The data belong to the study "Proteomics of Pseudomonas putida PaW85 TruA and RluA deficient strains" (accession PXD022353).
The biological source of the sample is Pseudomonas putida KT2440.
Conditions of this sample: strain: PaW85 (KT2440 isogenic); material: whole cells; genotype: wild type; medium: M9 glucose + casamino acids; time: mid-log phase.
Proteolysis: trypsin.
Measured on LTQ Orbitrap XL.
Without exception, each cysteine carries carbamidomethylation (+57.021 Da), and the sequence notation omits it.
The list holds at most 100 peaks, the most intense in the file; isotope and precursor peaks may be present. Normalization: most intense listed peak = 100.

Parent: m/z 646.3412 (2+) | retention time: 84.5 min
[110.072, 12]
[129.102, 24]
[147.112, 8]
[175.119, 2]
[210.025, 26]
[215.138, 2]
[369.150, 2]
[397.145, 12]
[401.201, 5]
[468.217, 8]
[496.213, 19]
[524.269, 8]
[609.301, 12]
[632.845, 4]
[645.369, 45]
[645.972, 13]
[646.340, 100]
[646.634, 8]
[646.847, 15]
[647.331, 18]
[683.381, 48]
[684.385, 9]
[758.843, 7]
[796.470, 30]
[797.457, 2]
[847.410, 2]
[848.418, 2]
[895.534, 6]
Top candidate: GSDHVLPLPNSR
P(correct): 0.90
Modified residues: none | Precursor error: -0.2 ppm | Bonds covered: 4 of 11 | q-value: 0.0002 | Protein: histidine kinase (PP_4824, Q88DK1) | Species: Pseudomonas putida | Observed mass: 1290.668 Da
Peak labels:
immonium H	110.072
y1	175.119
a4	369.150
b4	397.145
a5	468.217
b5	496.213
b6	609.301
precursor²⁺	646.340
precursor²⁺+i	646.847
y6	683.381
y6+i	684.385
y7	796.470
y8	895.534